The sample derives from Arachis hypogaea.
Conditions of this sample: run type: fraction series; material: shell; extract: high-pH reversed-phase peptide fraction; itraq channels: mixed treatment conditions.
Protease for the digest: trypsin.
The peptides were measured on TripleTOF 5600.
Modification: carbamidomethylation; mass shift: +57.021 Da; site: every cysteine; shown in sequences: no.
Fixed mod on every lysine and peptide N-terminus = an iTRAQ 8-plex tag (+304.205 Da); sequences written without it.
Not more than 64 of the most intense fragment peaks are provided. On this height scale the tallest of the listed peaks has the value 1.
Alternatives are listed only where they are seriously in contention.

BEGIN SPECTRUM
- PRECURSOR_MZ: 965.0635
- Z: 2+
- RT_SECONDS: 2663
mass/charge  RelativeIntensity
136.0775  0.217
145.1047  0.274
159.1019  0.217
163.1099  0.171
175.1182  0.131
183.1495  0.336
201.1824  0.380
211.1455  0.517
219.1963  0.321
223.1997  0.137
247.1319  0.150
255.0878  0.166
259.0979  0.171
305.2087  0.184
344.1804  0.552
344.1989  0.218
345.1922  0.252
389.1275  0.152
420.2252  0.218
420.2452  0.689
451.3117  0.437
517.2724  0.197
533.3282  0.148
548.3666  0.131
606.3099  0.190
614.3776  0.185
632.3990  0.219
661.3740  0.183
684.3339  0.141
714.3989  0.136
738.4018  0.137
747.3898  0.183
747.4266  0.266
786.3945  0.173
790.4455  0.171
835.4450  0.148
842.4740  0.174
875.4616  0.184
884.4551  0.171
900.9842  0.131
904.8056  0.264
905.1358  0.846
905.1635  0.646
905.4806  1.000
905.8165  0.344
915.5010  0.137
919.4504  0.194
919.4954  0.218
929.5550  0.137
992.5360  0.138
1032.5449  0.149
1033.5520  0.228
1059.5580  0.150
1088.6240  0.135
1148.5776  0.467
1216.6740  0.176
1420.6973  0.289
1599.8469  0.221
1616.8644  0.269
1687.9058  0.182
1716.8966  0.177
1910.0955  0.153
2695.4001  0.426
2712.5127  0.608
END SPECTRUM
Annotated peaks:
- 136.0775: imm Y
- 420.2452: b(1)
- 451.3117: y(1)
- 614.3776: y(2)
- 632.3990: b(3)
- 747.4266: b(4)
- 875.4616: b(5)
- 1216.6740: b(8)
Proposed sequence: DVLDQLVEVYK
ID confidence: high
Monoisotopic mass: 1928.1080 Da | Mass error: +2.3 ppm | Bonds covered: 7 of 10 | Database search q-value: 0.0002 | Observed mass: 1928.112 Da